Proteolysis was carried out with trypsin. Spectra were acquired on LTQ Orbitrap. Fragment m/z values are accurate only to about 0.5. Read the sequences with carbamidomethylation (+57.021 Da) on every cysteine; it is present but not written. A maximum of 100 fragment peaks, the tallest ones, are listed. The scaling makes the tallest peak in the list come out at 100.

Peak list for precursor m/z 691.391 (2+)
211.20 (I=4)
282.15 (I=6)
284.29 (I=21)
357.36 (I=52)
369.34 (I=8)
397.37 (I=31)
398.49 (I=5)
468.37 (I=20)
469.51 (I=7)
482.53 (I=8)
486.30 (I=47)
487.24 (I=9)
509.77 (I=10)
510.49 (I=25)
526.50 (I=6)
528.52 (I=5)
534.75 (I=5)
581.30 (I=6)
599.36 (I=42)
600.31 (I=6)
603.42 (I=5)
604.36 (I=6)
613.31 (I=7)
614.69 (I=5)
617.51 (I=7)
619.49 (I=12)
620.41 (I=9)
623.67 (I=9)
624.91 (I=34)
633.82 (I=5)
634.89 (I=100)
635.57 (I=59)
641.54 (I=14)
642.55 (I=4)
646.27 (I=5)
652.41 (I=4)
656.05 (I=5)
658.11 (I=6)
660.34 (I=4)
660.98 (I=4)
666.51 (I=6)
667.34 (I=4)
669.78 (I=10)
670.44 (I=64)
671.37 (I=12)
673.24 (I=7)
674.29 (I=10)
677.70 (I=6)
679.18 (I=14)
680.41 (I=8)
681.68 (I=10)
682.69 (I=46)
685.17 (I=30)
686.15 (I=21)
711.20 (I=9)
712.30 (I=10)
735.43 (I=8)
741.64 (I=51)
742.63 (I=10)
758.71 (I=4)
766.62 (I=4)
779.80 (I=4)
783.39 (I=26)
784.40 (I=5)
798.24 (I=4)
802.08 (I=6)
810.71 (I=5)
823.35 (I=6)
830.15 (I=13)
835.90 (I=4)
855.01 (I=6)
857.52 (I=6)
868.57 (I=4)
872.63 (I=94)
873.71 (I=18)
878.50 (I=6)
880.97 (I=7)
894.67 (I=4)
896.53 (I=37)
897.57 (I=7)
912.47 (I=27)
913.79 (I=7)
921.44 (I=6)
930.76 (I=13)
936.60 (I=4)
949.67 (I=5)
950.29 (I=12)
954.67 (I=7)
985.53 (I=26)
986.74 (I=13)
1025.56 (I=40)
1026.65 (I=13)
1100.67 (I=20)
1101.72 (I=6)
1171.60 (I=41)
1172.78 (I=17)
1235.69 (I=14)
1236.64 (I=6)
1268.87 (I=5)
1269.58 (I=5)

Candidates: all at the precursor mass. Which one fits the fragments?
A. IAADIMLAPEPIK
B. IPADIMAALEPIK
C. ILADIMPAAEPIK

Option B, IPADIMAALEPIK.

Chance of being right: 0.99
Interpreted peaks: y12²⁺ 634.89, y8 872.63, y6 670.44, y3 357.36, y7 741.64, y4 486.30, parent-H2O²⁺ 682.69, y5 599.36, y11 1171.60, b10 1025.56, b9 896.53, b4 397.37, b8 783.39, y9 985.53, b5 510.49, y4-H2O 468.37, y10 1100.67, y8+i 873.71, y11+i 1172.78, b6 641.54, b12 1235.69, b10+i 1026.65, y6+i 671.37, y7+i 742.63, b7 712.30, y4+i 487.24, a4 369.34, b9+i 897.57, y4-H2O+i 469.51, b12+i 1236.64, y10+i 1101.72, b9-H2O 878.50, b3 282.15, y5+i 600.31, b8+i 784.40, b4+i 398.49, y12 1268.87, b2 211.20, y6-H2O 652.41, b6+i 642.55, a9 868.57